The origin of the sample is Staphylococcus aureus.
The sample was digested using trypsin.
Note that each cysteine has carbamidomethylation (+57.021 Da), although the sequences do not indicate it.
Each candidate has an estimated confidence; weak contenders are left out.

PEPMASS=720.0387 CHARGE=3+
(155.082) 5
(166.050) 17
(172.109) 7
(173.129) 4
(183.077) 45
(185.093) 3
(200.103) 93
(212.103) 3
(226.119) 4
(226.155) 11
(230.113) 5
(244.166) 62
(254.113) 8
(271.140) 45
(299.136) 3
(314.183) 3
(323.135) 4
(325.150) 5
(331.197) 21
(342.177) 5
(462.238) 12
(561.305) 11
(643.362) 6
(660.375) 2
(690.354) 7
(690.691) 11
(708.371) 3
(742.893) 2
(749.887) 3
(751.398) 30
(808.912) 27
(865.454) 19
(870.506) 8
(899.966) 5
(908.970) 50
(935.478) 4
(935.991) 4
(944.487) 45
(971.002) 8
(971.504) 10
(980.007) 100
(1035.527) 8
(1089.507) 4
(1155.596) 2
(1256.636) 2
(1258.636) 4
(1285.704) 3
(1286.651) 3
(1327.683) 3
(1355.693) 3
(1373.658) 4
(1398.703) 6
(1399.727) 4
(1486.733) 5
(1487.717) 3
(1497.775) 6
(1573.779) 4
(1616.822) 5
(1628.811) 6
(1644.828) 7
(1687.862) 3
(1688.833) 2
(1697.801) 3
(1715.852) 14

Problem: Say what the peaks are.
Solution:
244.166	y2
331.197	y3
462.238	y4
561.305	y5
660.375	y6
870.506	y8
1285.704	y11
643.362	y11++
751.398	y13++
1616.822	y14
808.912	y14++
865.454	y15++
908.970	y16++
944.487	y17++
980.007	y18++
200.103	b2
271.140	b3
342.177	b4
226.155	y2-H2O
899.966	y16-H2O++
935.478	y17-H2O++
971.002	y18-H2O++
1035.527	y19-NH3++
183.077	b2-NH3
254.113	b3-NH3
325.150	b4-NH3
172.109	a2
314.183	a4
185.093	int SP
212.103	int AAS-H2O
230.113	int AAS
971.504	y18-H2O++ 13C

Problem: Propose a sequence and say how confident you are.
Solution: AQAASLDSEQMRPLVVMSPK
Reliability: very strong, 99%

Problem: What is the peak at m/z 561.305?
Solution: The ion y5 gives the peak at m/z 561.305; it corresponds to the last 5 residues (VMSPK), charge 1+.

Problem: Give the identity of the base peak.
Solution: Peak at m/z 980.007, assigned y18++: the last 18 residues (AASLDSEQMRPLVVMSPK), charge 2+.